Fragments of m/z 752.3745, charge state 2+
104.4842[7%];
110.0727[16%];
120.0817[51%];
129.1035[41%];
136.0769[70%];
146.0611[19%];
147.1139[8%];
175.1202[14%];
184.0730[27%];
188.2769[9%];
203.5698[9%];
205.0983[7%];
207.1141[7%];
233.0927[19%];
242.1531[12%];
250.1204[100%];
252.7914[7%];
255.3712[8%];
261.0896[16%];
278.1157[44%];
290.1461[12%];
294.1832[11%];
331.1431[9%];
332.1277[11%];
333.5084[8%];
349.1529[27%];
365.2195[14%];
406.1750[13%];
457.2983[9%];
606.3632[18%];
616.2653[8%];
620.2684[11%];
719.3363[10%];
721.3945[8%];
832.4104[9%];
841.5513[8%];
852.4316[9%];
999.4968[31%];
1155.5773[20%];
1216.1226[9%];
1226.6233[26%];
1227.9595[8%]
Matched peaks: 147.1139 y1, 294.1832 y2, 365.2195 y3, 606.3632 y6, 721.3945 y7, 852.4316 y8, 999.4968 y9, 1155.5773 y11, 1226.6233 y12, 278.1157 b2, 349.1529 b3, 406.1750 b4, 129.1035 y1-H2O, 261.0896 b2-NH3, 331.1431 b3-H2O, 332.1277 b3-NH3, 250.1204 a2, 242.1531 int AGL, 120.0817 immonium F, 136.0769 immonium Y
Likeliest peptide: NYAGVFMDAGLAFK
Assignment confidence: secure, 99%
PTMs: none
Molecular formula: C70H102N16O19S
Theoretical neutral mass: 1502.7228 Da
Explained intensity: 69%
Bond coverage: 10 of 13
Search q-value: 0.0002
Protein's organism: Mus musculus
Residues whose order the peaks leave open: N1-Y2, A9-L11

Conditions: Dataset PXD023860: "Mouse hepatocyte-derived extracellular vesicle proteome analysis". This sample is of Mus musculus origin. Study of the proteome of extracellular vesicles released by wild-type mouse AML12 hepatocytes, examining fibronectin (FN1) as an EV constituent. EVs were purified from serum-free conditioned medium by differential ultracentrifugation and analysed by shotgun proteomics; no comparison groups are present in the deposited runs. Protein digestion was performed with trypsin. The spectra were recorded on Q Exactive.